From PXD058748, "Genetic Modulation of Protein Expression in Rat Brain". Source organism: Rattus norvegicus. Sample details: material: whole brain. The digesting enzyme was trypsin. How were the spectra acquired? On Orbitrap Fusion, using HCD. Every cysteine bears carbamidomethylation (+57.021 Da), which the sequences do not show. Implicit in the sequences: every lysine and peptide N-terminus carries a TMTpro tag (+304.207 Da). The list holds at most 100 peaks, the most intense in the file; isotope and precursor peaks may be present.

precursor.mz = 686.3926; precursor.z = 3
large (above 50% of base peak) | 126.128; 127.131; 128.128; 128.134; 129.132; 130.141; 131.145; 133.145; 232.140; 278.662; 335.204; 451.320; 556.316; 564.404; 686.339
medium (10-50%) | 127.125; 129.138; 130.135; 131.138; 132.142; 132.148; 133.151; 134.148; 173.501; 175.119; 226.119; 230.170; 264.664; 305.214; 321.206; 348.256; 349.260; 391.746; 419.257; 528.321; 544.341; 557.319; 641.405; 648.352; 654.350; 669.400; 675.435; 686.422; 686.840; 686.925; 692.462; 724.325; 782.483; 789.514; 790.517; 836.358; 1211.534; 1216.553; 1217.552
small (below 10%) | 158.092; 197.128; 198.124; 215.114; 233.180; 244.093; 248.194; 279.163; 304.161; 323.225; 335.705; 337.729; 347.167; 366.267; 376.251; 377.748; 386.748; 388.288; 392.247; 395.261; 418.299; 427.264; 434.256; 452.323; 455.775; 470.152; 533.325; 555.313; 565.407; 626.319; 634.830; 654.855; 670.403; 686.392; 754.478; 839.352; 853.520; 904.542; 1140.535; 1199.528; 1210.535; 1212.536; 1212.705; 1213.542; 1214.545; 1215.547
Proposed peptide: NHILAGNEDPQLK
Confidence in the match: almost certain, 99%
Monoisotopic mass: 2056.1562 Da
Precursor mass error: -0.1 ppm
Backbone bonds with an ion: 11 of 12
Observed mass: 2056.156 Da
Order not fixed by the main ion series: N7-E8
Marked peaks: 126.128 reporter | 127.125 reporter | 127.131 reporter | 128.128 reporter | 128.134 reporter | 129.132 reporter | 129.138 reporter | 130.135 reporter | 130.141 reporter | 131.138 reporter | 131.145 reporter | 132.142 reporter | 132.148 reporter | 133.145 reporter | 133.151 reporter | 134.148 reporter | 198.124 PQ-CO internal | 226.119 PQ internal | 244.093 NE internal | 278.662 b2++ | 279.163 b2++ 13C | 305.214 tag ion | 335.204 b3++ | 335.705 b3++ 13C | 386.748 y4-NH3++ | 391.746 b4++ | 392.247 b4++ 13C | 395.261 y4++ | 419.257 b1 | 427.264 b5++ | 451.320 y1 | 452.323 y1 13C | 455.775 b6++ | 528.321 a2 | 556.316 b2 | 557.319 b2 13C | 564.404 y2 | 565.407 y2 13C | 626.319 b9-NH3++ | 634.830 b9++ | 641.405 a3 | 669.400 b3 | 670.403 b3 13C | 675.435 y3-NH3 | 686.392 parent+++ | 692.462 y3 | 782.483 b4 | 789.514 y4 | 790.517 y4 13C | 853.520 b5 | 904.542 y5
Probably co-isolated: LDDFTEDGR (2+, m/z 686.34): 175.119 y1 | 232.140 y2 | 347.167 y3 | 533.325 b2 | 648.352 b3 | 724.325 y6 | 839.352 y7 | 1140.535 b7